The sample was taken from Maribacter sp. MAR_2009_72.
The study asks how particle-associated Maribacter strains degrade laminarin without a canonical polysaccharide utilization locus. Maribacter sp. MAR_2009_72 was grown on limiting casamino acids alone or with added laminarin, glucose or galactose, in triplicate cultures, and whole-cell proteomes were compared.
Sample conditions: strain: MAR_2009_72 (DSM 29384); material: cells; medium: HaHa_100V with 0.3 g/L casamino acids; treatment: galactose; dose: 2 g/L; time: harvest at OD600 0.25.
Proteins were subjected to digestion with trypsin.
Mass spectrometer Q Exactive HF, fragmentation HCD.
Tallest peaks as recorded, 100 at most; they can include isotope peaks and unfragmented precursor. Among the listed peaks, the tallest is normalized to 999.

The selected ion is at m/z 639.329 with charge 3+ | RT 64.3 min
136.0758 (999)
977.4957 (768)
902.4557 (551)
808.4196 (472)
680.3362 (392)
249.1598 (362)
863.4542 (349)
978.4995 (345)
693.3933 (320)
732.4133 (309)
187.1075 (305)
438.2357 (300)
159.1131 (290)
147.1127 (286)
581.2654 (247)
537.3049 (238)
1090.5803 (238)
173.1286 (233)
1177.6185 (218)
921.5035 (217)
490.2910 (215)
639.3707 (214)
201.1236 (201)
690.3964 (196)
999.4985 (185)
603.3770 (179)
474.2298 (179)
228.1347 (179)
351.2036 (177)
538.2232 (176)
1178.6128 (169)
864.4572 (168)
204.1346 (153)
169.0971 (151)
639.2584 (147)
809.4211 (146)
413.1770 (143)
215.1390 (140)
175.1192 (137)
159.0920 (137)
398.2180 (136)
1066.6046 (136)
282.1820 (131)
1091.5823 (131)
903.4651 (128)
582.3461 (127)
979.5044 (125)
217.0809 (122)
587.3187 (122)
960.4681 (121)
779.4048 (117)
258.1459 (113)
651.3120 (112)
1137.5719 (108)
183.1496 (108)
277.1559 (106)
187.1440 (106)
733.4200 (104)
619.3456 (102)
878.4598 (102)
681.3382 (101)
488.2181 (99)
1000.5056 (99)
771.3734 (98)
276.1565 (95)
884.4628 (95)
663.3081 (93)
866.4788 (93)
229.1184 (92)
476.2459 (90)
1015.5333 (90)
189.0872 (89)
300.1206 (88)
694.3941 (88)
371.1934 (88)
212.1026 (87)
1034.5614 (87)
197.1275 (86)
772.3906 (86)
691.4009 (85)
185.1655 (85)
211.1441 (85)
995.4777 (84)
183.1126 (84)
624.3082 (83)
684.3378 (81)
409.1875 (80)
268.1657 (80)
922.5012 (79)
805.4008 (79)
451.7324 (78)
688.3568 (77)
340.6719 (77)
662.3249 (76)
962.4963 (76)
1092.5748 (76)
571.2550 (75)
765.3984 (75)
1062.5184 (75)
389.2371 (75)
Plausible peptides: {"NPSNPAVVSEIDGVVSFGK": "almost certain, 99%"}
Chemical formula: C84H134N22O29; Theoretical neutral mass: 1914.9687 Da; Explained intensity: 27%; Cleavages seen: 13 of 18; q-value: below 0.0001; Observed mass: 1914.965 Da
Marked peaks: 147.1127 is y1+, 204.1346 is y2+, 351.2036 is y3+, 438.2357 is y4+, 537.3049 is y5+, 693.3933 is y7+, 808.4196 is y8+, 921.5035 is y9+, 1137.5719 is y11+, 212.1026 is b2+, 413.1770 is b4+, 581.2654 is b6+, 680.3362 is b7+, 779.4048 is b8+, 995.4777 is b10+, 187.1075 is y2-NH3+, 619.3456 is y6-NH3+, 662.3249 is b7-H2O+, 663.3081 is b7-NH3+, 268.1657 is internal PAV, 371.1934 is internal DGVV, 681.3382 is b7+ iso1, 694.3941 is y7+ iso1, 809.4211 is y8+ iso1, 922.5012 is y9+ iso1